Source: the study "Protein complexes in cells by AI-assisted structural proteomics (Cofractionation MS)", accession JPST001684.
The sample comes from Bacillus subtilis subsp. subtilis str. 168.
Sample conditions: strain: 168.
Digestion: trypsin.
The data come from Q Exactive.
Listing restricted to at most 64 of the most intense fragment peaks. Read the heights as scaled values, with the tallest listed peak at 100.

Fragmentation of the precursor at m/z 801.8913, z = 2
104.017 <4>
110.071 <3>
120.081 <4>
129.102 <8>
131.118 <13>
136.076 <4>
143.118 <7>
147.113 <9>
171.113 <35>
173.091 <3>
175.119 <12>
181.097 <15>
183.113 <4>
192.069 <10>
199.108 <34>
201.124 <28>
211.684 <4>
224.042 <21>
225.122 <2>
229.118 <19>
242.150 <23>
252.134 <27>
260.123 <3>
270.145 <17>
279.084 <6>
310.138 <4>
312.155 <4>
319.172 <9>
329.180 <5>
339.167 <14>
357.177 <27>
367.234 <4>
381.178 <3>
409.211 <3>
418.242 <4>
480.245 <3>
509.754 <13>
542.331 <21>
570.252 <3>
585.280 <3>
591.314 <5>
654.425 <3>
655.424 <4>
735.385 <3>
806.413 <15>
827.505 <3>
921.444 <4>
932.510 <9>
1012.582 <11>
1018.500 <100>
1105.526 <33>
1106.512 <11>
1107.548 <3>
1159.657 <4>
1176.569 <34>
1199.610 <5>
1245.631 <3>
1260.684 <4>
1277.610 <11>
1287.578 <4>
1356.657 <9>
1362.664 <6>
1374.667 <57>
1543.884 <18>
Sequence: VEPTASPDAW[Dioxidation]VVSGR (0.85) / another sequence or form (0.15)
Chemical formula: C69H107N19O25; Backbone bonds with an ion: 11 of 14; Protein's organism: Bacillus subtilis; Measured neutral mass: 1601.768 Da; Residues the ladder does not order: V1-E2, W10-V11, S13-G14
Explained peaks: y(9) 1018.500 | y(13) 1374.667 | int. PT-CO 171.113 | y(11) 1176.569 | int. PT 199.108 | y(10) 1105.526 | a(2) 201.124 | int. PTA-H2O 252.134 | int. PTAS 357.177 | b(2) 229.118 | int. PTA 270.145 | int. PT-H2O 181.097 | y(7) 806.413 | y(9)++ 509.754 | y(1) 175.119 | y(12) 1277.610 | y(3) 319.172 | y(13)-H2O 1356.657 | y(4) 418.242 | y(8) 921.444 | b(6) 585.280 | b(5)-H2O 480.245 | y(6) 735.385 | int. TA 173.091 | int. TAS 260.123 | b(4)-H2O 409.211